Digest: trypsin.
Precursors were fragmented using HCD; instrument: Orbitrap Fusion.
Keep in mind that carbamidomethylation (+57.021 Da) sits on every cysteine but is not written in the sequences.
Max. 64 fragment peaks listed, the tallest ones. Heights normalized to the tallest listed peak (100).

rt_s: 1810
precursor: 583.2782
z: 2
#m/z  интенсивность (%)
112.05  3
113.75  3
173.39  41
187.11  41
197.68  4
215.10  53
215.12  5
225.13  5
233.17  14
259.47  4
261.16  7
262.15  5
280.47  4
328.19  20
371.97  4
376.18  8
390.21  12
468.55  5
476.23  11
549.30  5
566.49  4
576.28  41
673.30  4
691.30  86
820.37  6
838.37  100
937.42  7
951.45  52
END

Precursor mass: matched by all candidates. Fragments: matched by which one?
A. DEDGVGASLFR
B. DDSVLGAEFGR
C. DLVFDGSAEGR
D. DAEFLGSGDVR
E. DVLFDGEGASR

It is E, DVLFDGEGASR. The number of matched b and y ions is 0 for A, 0 for B, 5 for C, 1 for D and 9 for E.

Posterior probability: 99%
What each peak is:
y2 +SR	262.15
y4 +GA	390.21
y6 +GE	576.28
y7 +D	691.30
y8 +F	838.37
y9 +L	951.45
y9++	476.23
b2 +DV	215.10
b3 +L	328.19
y7-H2O	673.30
y8-H2O	820.37
a2	187.11
internal LF-CO	233.17
internal LF	261.16